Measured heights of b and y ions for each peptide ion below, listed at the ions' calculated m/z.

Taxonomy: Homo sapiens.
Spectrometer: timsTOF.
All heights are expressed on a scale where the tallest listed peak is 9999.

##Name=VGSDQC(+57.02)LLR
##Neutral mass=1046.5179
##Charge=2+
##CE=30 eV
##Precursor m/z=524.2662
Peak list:
948.46: 9999 y8
891.44: 9018 y7
804.40: 9193 y6
760.33: 3034 b7
689.38: 5180 y5
561.32: 5805 y4
401.29: 6874 y3
288.20: 7499 y2

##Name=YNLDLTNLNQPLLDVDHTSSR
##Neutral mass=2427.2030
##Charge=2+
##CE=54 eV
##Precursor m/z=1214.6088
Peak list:
1239.63: 8676 y11
1142.58: 8676 y10
1061.53: 5292 b9
1029.50: 1471 y9
947.48: 8383 b8
916.41: 5146 y8
587.29: 9999 y5
349.18: 7060 y3

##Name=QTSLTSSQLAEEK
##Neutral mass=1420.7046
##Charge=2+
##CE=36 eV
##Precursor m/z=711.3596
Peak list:
1293.65: 928 y12
1192.61: 9071 y11
1105.57: 928 y10
992.49: 2062 y9
946.48: 5053 b9
891.44: 4021 y8
705.34: 3711 b7
618.31: 9999 b6
589.32: 5873 y5
476.24: 6596 y4
430.23: 5981 b4
405.20: 5463 y3
317.15: 9276 b3

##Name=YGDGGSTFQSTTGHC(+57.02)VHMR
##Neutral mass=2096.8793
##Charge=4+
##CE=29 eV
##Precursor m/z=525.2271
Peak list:
1185.53: 3183 y10
997.45: 4521 y8
896.40: 4841 y7
839.38: 4585 y6
781.35: 4841 y13²⁺
730.83: 4394 y12²⁺
702.32: 7963 y5
657.30: 4013 y11²⁺
638.24: 5414 b7
593.27: 5732 y10²⁺
549.75: 5668 y9²⁺
542.29: 5288 y4
537.19: 1975 b6
499.23: 8027 y8²⁺
450.16: 2929 b5
448.70: 6240 y7²⁺
443.22: 7514 y3
420.19: 8217 y6²⁺
336.12: 9999 b3
306.16: 1338 y2

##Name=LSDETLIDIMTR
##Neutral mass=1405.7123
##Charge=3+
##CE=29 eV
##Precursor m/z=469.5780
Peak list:
887.44: 3359 b8
748.40: 5468 y6
647.32: 4062 y11²⁺
635.32: 2812 y5
546.29: 5624 y9²⁺
520.29: 5468 y4
445.19: 9999 b4
407.21: 4453 y3
260.65: 6406 y4²⁺

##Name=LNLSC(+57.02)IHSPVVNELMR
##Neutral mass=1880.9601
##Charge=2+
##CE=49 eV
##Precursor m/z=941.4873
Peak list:
1294.69: 4309 y11
1220.65: 3820 b11
1181.61: 3820 y10
1044.55: 7074 y9
957.52: 5610 y8
925.46: 4065 b8
860.47: 1950 y7
838.42: 3576 b7
761.40: 4472 y6
701.37: 3576 b6
662.33: 8456 y5
588.28: 4145 b5
548.29: 8778 y4
419.24: 5527 y3
341.22: 3576 b3
228.13: 9999 b2

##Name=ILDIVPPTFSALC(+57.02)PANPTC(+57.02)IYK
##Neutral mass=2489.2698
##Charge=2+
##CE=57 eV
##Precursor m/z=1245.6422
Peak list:
1641.78: 1155 y14
1494.71: 758 y13
1427.76: 3466 b13
1336.64: 1625 y11
1267.73: 1407 b12
1223.55: 1191 y10
1154.65: 1913 b11
1063.52: 3610 y9
996.58: 1300 b9
966.47: 1263 y8
895.43: 2418 y7
849.51: 1553 b8
781.39: 6064 y6
684.34: 1841 y5
651.41: 1660 b6
583.29: 1372 y4
554.35: 5849 b5
455.29: 9999 b4
342.20: 8124 b3
310.18: 2383 y2

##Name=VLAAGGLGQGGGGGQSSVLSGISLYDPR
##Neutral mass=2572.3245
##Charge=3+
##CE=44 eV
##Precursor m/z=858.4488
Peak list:
1393.73: 815 y13
1354.67: 666 b17
1306.70: 3185 y12
1267.64: 3332 b16
1219.67: 2592 y11
1120.60: 4296 y10
1052.55: 1703 b14
1007.52: 7407 y9
995.53: 2371 b13
920.48: 9999 y8
881.48: 3332 b11
863.46: 3925 y7
824.46: 5479 b10
767.44: 5705 b9
750.38: 3185 y6
663.35: 4072 y5
582.36: 3851 b7
550.26: 2518 y4
469.28: 4963 b6
432.23: 6369 y7²⁺
412.26: 6222 b5
387.20: 4518 y3
355.23: 8297 b4
284.20: 5258 b3
272.17: 7333 y2

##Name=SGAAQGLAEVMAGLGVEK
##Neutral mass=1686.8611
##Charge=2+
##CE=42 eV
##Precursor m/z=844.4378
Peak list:
1273.68: 3401 y13
1216.66: 7201 y12
1103.58: 3501 y11
1032.54: 5898 y10
1015.49: 4699 b11
903.50: 1200 y9
884.45: 5898 b10
804.43: 3200 y8
785.38: 3401 b9
673.39: 8998 y7
656.34: 5600 b8
602.35: 5600 y6
585.30: 7299 b7
472.22: 5698 b6
287.14: 7001 b4
216.10: 9999 b3

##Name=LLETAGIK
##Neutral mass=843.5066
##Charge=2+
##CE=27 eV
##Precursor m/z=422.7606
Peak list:
731.43: 3386 y7
698.41: 3650 b7
618.35: 3967 y6
585.32: 1904 b6
489.30: 5024 y5
457.27: 5449 b4
388.26: 3967 y4
356.22: 9999 b3
317.22: 5292 y3
227.18: 1693 b2

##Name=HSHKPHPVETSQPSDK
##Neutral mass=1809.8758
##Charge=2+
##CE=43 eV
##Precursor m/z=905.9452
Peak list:
1449.73: 2827 y13
1321.64: 5107 y12
1087.53: 4782 y10
724.36: 4890 b6
661.32: 2934 y6
490.25: 9999 b4